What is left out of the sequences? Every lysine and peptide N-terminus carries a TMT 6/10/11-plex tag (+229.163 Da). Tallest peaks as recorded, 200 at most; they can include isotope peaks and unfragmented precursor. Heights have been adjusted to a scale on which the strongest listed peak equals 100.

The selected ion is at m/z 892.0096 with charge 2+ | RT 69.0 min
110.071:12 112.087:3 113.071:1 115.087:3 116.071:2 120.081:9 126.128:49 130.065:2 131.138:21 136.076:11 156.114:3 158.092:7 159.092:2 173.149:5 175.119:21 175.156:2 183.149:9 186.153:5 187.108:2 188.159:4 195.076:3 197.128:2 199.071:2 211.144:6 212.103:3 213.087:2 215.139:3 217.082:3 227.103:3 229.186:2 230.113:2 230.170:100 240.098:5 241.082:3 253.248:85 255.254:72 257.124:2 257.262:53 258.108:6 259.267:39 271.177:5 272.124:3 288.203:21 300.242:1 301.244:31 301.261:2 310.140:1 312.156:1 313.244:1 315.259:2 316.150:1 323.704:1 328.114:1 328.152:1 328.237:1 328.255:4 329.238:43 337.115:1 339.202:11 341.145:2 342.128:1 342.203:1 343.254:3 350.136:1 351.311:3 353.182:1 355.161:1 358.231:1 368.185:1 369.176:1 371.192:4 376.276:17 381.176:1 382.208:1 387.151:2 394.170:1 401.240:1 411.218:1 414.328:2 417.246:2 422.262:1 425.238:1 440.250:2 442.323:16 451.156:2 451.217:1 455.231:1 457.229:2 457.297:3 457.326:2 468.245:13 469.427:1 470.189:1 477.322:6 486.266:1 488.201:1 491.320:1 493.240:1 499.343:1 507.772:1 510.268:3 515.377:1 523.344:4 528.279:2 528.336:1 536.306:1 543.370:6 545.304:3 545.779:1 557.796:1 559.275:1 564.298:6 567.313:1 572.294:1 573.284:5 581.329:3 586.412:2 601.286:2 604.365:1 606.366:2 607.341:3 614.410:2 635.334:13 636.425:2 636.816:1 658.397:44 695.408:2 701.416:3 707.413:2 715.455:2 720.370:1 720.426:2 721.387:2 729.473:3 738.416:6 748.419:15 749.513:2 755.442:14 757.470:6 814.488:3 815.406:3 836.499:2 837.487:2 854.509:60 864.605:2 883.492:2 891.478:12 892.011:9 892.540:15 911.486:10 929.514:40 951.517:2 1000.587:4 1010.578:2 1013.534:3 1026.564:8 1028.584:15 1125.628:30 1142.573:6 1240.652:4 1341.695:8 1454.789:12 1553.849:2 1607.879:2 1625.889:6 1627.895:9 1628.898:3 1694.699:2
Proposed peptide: VLTDVGDVPIQELR [firm, 99%]
Mods: only the fixed ones
Formula: C76[13C]4H136N19[15N]O25
Monoisotopic mass: 1782.0090 Da
Mass error: -2.4 ppm
Cleavages seen: 13 of 13
Protein: arginase (KIW84_076429, A0A9D4VY69)
Protein's organism: Pisum sativum
Measured neutral mass: 1782.005 Da
Assigned peaks: 175.12 is y1, 288.20 is y2, 417.25 is y3, 545.30 is y4, 755.44 is y6, 854.51 is y7, 1026.56 is y9, 1240.65 is y11, 1341.70 is y12, 1454.79 is y13, 329.24 is b1, 442.32 is b2, 543.37 is b3, 658.40 is b4, 757.47 is b5, 814.49 is b6, 929.51 is b7, 1028.58 is b8, 1125.63 is b9, 158.09 is y1-NH3, 271.18 is y2-NH3, 528.28 is y4-NH3, 738.42 is y6-NH3, 836.50 is y7-H2O, 837.49 is y7-NH3, 951.52 is y8-H2O, 1010.58 is b8-H2O, 301.24 is a1, 414.33 is a2, 515.38 is a3, 729.47 is a5, 1000.59 is a8, 883.49 is p-NH3++, 892.01 is p++, 272.12 is int DVG, 312.16 is int DVP, 316.15 is int TDV, 339.20 is int PIQ, 353.18 is int IQE-H2O, 369.18 is int GDVP, 371.19 is int IQE, 387.15 is int DVGD, 425.24 is int DVPI, 468.25 is int PIQE, 581.33 is int PIQEL, 112.09 is immonium R-NH3, 230.17 is tag ion, 126.13 is reporter, 131.14 is reporter

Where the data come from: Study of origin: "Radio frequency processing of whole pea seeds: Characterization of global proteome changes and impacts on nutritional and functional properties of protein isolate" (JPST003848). The sample derives from Lathyrus oleraceus subsp. oleraceus. The sample: material: seed protein isolate. Proteins were digested with trypsin. Spectra from Q Exactive.